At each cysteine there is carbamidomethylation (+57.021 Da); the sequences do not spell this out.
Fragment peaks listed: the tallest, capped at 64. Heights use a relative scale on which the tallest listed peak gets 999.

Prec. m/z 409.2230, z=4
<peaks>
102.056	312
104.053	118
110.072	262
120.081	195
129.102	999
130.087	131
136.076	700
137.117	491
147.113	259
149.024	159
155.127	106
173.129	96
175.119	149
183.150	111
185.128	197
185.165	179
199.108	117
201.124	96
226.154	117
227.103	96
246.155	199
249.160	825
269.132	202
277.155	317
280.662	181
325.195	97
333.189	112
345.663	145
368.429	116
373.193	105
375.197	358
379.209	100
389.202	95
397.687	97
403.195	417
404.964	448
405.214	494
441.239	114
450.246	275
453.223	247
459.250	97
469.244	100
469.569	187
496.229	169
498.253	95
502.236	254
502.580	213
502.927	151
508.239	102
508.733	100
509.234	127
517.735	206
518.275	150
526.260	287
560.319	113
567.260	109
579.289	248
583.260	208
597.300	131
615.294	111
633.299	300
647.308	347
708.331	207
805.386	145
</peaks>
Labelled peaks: y1 +R = 175.119; y2 +A = 246.155; y3 +E = 375.197; y5 +GK = 560.319; y5++ = 280.662; y8++ +SEE = 453.223; y9++ +E = 517.735; y10++ +M = 583.260; y11++ +K = 647.308; y12+++ +I = 469.569; y9-H2O++ = 508.733; y9-NH3++ = 509.234; p-NH3++++ = 404.964; E immonium = 102.056; M immonium = 104.053; p-NH3++++ 13C = 405.214
Potential peptides:
- KVIKMESEEGKEAR [99%]
PTMs: none
Elemental formula: C68H120N20O24S
Calculated monoisotopic mass: 1632.8505 Da
Precursor error: +7.6 ppm
Explained intensity: 27%
Taxon: Homo sapiens
Order not shown by the fragments: K1-V2, S7-E9, G10-K11

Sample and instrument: The sample was obtained from Homo sapiens. Experimental condition: material: prostate tissue, FFPE radical prostatectomy; extract: whole cell protein extract, FASP digest; method: super-SILAC spike-in, SAX fractionation, Q Exactive. Enzyme: trypsin. Spectra were acquired by HCD fragmentation.